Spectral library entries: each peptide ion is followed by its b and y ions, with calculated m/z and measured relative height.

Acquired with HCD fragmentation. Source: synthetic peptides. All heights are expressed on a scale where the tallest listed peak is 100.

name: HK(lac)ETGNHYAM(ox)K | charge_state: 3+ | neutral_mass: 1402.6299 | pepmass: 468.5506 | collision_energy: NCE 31
m/z | rel. int. | assignment
147.113 | 21 | y1
294.148 | 9 | y2
333.157 | 35 | y5^2+
338.182 | 24 | b2
365.185 | 10 | y3
390.179 | 1 | y6^2+
438.702 | 30 | b7^2+
467.225 | 10 | b3
469.213 | 100 | y8^2+
520.233 | 14 | b8^2+
528.249 | 20 | y4
555.752 | 47 | b9^2+
568.273 | 1 | b4
625.294 | 10 | b5
629.269 | 7 | b10^2+
633.793 | 4 | y10^2+
665.308 | 3 | y5
739.337 | 34 | b6
779.350 | 1 | y6
836.372 | 2 | y7
876.396 | 4 | b7
937.420 | 1 | y8
1110.496 | 1 | b9

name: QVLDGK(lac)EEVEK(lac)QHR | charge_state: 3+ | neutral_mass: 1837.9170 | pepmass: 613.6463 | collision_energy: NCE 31
m/z | rel. int. | assignment
175.119 | 100 | y1
228.134 | 16 | b2
320.680 | 8 | y4^2+
341.218 | 9 | b3
434.735 | 8 | y6^2+
440.236 | 28 | y3
456.245 | 4 | b4
513.267 | 6 | b5
563.778 | 6 | y8^2+
600.293 | 3 | b10^2+
640.353 | 22 | y4
663.836 | 14 | y9^2+
692.347 | 21 | y10^2+
700.351 | 5 | b11^2+
749.860 | 44 | y11^2+
769.395 | 30 | y5
806.402 | 39 | y12^2+
868.464 | 28 | y6
971.468 | 2 | b8
997.506 | 15 | y7
1070.536 | 2 | b9
1126.549 | 13 | y8
1199.579 | 2 | b10
1326.665 | 1 | y9

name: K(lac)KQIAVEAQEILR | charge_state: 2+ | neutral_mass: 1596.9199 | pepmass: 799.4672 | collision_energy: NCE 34
m/z | rel. int. | assignment
175.119 | 27 | y1
288.203 | 7 | y2
401.287 | 7 | y3
1028.573 | 100 | y9
1141.658 | 63 | y10
1269.716 | 19 | y11

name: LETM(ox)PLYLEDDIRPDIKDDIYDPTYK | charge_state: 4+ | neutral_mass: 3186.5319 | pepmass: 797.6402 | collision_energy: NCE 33
m/z | rel. int. | assignment
147.113 | 14 | y1
243.134 | 36 | b2
310.176 | 17 | y2
344.182 | 18 | b3
411.224 | 6 | y3
491.217 | 10 | b4
508.277 | 100 | y4
623.304 | 8 | y5
786.367 | 19 | y6
829.736 | 8 | y20^3+
869.936 | 5 | y14^2+
899.451 | 6 | y7
899.781 | 13 | y22^3+
909.435 | 8 | b15^2+
926.478 | 21 | y15^2+
983.991 | 8 | y16^2+
1014.478 | 12 | y8
1014.483 | 12 | b25^3+
1041.505 | 10 | y17^2+
1106.026 | 20 | y18^2+
1106.544 | 14 | b9
1129.505 | 15 | y9
1162.568 | 17 | y19^2+
1244.100 | 24 | y20^2+
1300.642 | 10 | y21^2+
1349.168 | 12 | y22^2+
1370.684 | 8 | y11

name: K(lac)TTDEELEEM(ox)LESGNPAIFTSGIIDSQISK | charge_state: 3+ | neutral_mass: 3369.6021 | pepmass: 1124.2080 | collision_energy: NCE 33
m/z | rel. int. | assignment
147.113 | 29 | y1
234.145 | 29 | y2
790.430 | 35 | y7
1047.568 | 42 | y10
1147.500 | 45 | b9
1148.616 | 41 | y11
1295.684 | 100 | y12
1576.858 | 36 | y15

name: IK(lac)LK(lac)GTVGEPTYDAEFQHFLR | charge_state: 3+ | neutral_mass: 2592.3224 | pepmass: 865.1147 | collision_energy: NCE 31
m/z | rel. int. | assignment
175.119 | 31 | y1
286.669 | 1 | y4^2+
288.203 | 13 | y2
314.207 | 100 | b2
424.232 | 5 | y6^2+
427.292 | 35 | b3
435.271 | 6 | y3
524.272 | 6 | y8^2+
572.330 | 15 | y4
581.786 | 5 | y9^2+
584.335 | 2 | b10^2+
627.408 | 8 | b4
663.317 | 5 | y10^2+
684.429 | 3 | b5
700.389 | 16 | y5
716.390 | 2 | b12^2+
762.367 | 20 | y12^2+
785.477 | 1 | b6
826.889 | 1 | y13^2+
847.457 | 30 | y6
855.400 | 9 | y14^2+
941.567 | 1 | b8
947.478 | 3 | b16^2+
976.500 | 7 | y7
983.968 | 17 | y17^2+
1047.537 | 8 | y8
1070.609 | 3 | b9
1080.036 | 3 | b18^2+
1084.026 | 3 | y18^2+
1140.568 | 3 | y19^2+
1153.571 | 1 | b19^2+
1162.564 | 22 | y9
1240.626 | 4 | y20^2+
1325.627 | 10 | y10
1426.675 | 1 | y11
1523.728 | 34 | y12
1546.800 | 1 | b13
1652.770 | 1 | y13
1709.792 | 4 | y14
1966.929 | 1 | y17

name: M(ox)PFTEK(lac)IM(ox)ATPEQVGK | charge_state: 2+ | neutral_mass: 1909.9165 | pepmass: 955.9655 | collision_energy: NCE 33
m/z | rel. int. | assignment
147.113 | 13 | y1
204.134 | 32 | y2
245.095 | 21 | b2
303.203 | 24 | y3
392.164 | 22 | b3
431.261 | 15 | y4
493.212 | 8 | b4
541.748 | 2 | b8^2+
560.304 | 4 | y5
622.254 | 7 | b5
627.791 | 1 | b10^2+
657.357 | 100 | y6
758.404 | 19 | y7
822.370 | 13 | b6
829.441 | 20 | y8
882.448 | 3 | y15^2+
935.454 | 9 | b7
976.477 | 24 | y9
1082.490 | 2 | b8
1089.561 | 23 | y10
1153.527 | 3 | b9
1254.574 | 4 | b10
1289.677 | 10 | y11
1418.720 | 6 | y12
1519.767 | 9 | y13
1666.836 | 2 | y14
1763.888 | 1 | y15

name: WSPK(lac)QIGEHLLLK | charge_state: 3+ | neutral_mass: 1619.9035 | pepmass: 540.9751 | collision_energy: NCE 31
m/z | rel. int. | assignment
147.113 | 64 | y1
187.144 | 14 | y3^2+
260.197 | 23 | y2
274.119 | 35 | b2
286.147 | 18 | b4^2+
312.216 | 3 | y5^2+
373.281 | 9 | y3
376.737 | 2 | y6^2+
405.248 | 10 | y7^2+
435.229 | 6 | b7^2+
461.790 | 3 | y8^2+
486.365 | 16 | y4
571.287 | 5 | b4
623.424 | 5 | y5
624.822 | 4 | b10^2+
625.877 | 21 | y10^2+
674.403 | 100 | y11^2+
699.346 | 1 | b5
717.919 | 23 | y12^2+
809.488 | 36 | y7
922.572 | 29 | y8
1050.631 | 22 | y9
1250.747 | 6 | y10

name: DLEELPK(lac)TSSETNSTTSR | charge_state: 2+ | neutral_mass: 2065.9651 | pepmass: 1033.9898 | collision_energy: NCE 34
m/z | rel. int. | assignment
175.119 | 71 | y1
229.118 | 36 | b2
358.161 | 33 | b3
363.199 | 3 | y3
464.246 | 4 | y4
487.203 | 27 | b4
551.278 | 6 | y5
734.350 | 23 | y13^2+
766.369 | 9 | y7
982.444 | 11 | y9
1069.476 | 23 | y10
1170.523 | 35 | y11
1370.639 | 7 | y12
1467.692 | 100 | y13
1580.776 | 5 | y14

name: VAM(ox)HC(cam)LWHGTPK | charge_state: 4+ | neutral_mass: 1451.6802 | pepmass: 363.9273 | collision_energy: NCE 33
m/z | rel. int. | assignment
147.113 | 42 | y1
171.113 | 13 | b2
244.166 | 100 | y2
270.150 | 20 | y5^2+
402.235 | 11 | y4
539.294 | 28 | y5
725.373 | 13 | y6
838.457 | 7 | y7

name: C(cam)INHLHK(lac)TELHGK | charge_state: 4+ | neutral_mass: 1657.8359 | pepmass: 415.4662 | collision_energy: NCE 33
m/z | rel. int. | assignment
147.113 | 22 | y1
171.100 | 29 | y3^2+
204.134 | 100 | y2
227.642 | 19 | y4^2+
341.193 | 89 | y3
342.687 | 8 | y6^2+
424.567 | 12 | y10^3+
442.745 | 20 | y7^2+
454.277 | 25 | y4
511.275 | 17 | y8^2+
525.224 | 12 | b4
538.769 | 9 | b8^2+
567.817 | 16 | y9^2+
583.320 | 23 | y5
636.346 | 12 | y10^2+
684.367 | 50 | y6
884.484 | 21 | y7
1021.543 | 12 | y8